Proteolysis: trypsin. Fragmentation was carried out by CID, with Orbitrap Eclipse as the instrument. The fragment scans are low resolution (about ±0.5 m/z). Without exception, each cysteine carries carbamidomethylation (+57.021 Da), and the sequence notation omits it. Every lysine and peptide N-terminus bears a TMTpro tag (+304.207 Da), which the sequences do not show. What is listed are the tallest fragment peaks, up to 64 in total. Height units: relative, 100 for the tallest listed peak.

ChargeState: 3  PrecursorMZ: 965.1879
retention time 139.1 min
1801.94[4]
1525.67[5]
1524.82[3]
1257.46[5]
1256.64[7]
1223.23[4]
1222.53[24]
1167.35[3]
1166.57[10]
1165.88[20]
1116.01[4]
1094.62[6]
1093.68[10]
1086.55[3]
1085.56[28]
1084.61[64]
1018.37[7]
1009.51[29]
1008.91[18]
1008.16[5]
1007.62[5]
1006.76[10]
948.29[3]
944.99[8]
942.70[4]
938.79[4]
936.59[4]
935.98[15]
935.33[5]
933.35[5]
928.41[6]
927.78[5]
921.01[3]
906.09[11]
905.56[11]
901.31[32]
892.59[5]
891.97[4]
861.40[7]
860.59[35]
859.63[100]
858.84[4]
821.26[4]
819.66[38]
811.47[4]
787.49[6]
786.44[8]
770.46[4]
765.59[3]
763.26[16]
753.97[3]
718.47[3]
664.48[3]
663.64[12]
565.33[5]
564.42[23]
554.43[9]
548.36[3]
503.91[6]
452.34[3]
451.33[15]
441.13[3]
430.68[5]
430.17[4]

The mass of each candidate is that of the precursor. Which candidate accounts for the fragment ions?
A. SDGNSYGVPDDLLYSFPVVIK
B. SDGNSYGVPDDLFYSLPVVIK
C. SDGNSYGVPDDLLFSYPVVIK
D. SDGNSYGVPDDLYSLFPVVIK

A

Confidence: 99%
Matched peaks:
y1 451.33
y3 663.64
y5 859.63
y6 1006.76
y6 2+ 503.91
y7 1093.68
y8 1256.64
y13 2+ 905.56
b5 765.59
b6 928.41
b8 1084.61
b12 1524.82
b12 2+ 763.26
b13 2+ 819.66
b14 2+ 901.31
b18 2+ 1116.01
b20 2+ 1222.53
b12-H2O 2+ 753.97
b14-H2O 2+ 891.97
b16-H2O 2+ 1008.91
y2 or b3 564.42
y18 2+ or b19 2+ 1165.88
y1 13C 452.34
y3 13C 664.48
y5 13C 860.59
y6 13C 1007.62
b8 13C 1085.56
y7 13C 1094.62
y8 13C 1257.46